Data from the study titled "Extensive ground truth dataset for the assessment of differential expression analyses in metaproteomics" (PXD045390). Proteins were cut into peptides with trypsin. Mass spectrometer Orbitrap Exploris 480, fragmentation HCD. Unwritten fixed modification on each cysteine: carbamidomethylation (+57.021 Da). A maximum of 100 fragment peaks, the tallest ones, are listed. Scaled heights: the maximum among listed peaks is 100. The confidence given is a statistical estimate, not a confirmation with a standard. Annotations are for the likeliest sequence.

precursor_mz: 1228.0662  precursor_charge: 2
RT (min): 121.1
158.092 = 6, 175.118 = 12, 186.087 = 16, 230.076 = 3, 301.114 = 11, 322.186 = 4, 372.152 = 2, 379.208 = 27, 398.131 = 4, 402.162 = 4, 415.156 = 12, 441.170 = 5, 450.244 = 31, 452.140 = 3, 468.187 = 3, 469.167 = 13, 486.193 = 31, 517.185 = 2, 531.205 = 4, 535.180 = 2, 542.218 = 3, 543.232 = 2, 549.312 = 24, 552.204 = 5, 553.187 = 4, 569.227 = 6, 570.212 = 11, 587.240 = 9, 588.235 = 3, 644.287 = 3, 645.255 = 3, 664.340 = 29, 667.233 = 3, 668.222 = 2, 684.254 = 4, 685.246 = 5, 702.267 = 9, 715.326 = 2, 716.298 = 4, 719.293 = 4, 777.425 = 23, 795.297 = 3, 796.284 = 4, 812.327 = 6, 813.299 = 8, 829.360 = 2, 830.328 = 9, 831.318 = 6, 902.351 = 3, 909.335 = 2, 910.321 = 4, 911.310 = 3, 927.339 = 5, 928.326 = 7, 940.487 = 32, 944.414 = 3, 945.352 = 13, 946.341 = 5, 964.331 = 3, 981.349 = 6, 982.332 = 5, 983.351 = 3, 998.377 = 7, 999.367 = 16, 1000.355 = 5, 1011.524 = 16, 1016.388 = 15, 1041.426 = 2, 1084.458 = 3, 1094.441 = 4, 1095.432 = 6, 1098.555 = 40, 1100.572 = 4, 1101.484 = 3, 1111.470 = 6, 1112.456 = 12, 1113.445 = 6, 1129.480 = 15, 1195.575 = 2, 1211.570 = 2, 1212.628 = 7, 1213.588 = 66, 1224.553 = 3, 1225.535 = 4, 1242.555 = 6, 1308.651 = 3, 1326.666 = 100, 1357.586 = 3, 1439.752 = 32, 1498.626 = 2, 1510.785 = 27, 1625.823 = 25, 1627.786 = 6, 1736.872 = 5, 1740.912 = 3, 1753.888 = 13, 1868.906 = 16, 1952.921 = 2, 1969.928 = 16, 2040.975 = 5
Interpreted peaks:
a2: 158.09
y1: 175.12
b2: 186.09
internal DN: 230.08
b3: 301.11
y2: 322.19
internal ADNA: 372.15
y3: 379.21
b4-NH3: 398.13
internal DNAT: 402.16
b4: 415.16
y4: 450.24
b5-H2O: 468.19
b5-NH3: 469.17
b5: 486.19
y5: 549.31
b6-H2O: 569.23
b6-NH3: 570.21
b6: 587.24
y6: 664.34
b7-H2O: 684.25
b7-NH3: 685.25
b7: 702.27
y7: 777.43
b8-NH3: 813.30
b8: 830.33
b9-H2O: 927.34
b9-NH3: 928.33
y8: 940.49
b9: 945.35
b10-H2O: 998.38
b10-NH3: 999.37
y9: 1011.52
b10: 1016.39
y10: 1098.56
a11: 1101.48
b11-H2O: 1111.47
b11-NH3: 1112.46
b11: 1129.48
y11-H2O: 1195.58
y11: 1213.59
b12-H2O: 1224.55
b12-NH3: 1225.54
b12: 1242.56
y12-H2O: 1308.65
y12: 1326.67
b13: 1357.59
y13: 1439.75
b15-NH3: 1498.63
y14: 1510.79
y15: 1625.82
y17: 1868.91
y18-NH3: 1952.92
y19: 2040.98
Peptide: NADNATDQDAILDSAYLDVAGFR (prob. 99%)
PTMs: none
Explained intensity: 80%
Backbone bonds with an ion: 21 of 22
Measured neutral mass: 2454.118 Da
Cleavage: one end was not made by the enzyme